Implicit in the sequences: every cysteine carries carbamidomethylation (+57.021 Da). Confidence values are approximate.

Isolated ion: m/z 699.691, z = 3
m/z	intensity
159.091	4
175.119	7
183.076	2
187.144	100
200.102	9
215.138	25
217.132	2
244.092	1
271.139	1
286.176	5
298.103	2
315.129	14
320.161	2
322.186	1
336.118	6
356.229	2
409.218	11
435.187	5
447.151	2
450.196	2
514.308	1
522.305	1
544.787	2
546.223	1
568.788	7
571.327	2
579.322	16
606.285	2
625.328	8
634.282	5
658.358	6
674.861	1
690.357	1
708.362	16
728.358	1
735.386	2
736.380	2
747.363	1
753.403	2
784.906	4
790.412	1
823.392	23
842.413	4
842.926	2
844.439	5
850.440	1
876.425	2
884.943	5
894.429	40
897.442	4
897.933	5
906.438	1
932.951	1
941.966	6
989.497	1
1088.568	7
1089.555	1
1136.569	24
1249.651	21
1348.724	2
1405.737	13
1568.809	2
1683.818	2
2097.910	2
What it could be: {"TIAQDYGVLK(gg)ADEGISFR": "99%"}
Formula: C92H145N25O31; Backbone bonds with an ion: 16 of 17; Protein: Peroxiredoxin-1 (Prdx1, P35700); Protein positions: 111-128; Observed mass: 2096.051 Da; Order not shown by the fragments: T1-I2
Ion assignments:
y_1: 175.119
a_2: 187.144
internal AQ: 200.102
b_2: 215.138
internal QD: 244.092
b_3: 286.176
internal AQD: 315.129
internal YGV: 320.161
y_2: 322.186
internal DYG: 336.118
internal LK(gg): 356.229
y_3: 409.218
internal DYGV: 435.187
y_4: 522.305
y_9++: 568.788
y_5: 579.322
y_10++: 625.328
y_11++: 674.861
y_6-H2O: 690.357
y_6: 708.362
y_13++: 784.906
y_7: 823.392
y_14++: 842.413
y_8-H2O: 876.425
y_8: 894.429
y_15-H2O++: 897.442
y_15-NH3++: 897.933
y_15++: 906.438
y_16-H2O++: 932.951
y_16++: 941.966
y_17-H2O++: 989.497
y_9: 1136.569
y_10: 1249.651
y_11: 1348.724
y_12: 1405.737
y_13: 1568.809
y_14: 1683.818

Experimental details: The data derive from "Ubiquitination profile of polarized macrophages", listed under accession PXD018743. Biological source: Mus musculus. The sample: material: macrophages; treatment: interleukin-4; extract: K-ε-GG ubiquitin remnant peptide enrichment. Digestion: trypsin. The instrument was Q Exactive, and the fragmentation method was HCD.